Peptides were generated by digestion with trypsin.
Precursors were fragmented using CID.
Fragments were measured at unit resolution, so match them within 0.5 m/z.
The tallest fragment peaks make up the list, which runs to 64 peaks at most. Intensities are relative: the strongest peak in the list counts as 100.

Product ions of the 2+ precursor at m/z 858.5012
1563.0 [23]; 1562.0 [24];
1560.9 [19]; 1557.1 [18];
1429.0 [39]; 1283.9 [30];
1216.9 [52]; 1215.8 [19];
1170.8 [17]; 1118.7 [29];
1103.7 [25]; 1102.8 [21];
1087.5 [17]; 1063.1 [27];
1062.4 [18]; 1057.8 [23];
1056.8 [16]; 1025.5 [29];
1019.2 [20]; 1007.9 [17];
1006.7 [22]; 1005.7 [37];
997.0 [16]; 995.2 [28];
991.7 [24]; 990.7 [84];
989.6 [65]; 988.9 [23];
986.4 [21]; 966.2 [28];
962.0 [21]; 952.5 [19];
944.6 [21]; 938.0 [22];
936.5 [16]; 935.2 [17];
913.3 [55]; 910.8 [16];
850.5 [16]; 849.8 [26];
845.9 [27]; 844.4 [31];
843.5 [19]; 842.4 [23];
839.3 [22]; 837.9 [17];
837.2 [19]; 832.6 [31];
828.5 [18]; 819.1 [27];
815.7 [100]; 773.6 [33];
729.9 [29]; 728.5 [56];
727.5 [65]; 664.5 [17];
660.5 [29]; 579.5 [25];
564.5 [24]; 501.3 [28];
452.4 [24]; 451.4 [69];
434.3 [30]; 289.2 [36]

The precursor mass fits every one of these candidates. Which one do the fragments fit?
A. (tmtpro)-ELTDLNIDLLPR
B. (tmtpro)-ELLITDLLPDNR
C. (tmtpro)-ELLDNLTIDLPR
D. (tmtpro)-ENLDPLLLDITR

(tmtpro)-ELLITDLLPDNR, option B. b and y ions matched in the spectrum: 3 for A, 11 for B, 5 for C and 3 for D.

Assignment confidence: 99%
Peak annotations: 727.5 = y_6+, 989.6 = b_6+, 289.2 = y_2+, 773.6 = b_4+, 434.3 = b_1+, 660.5 = b_3+, 501.3 = y_4+, 849.8 = precursor-H2O++, 842.4 = y_7+, 1102.8 = b_7+, 1215.8 = b_8+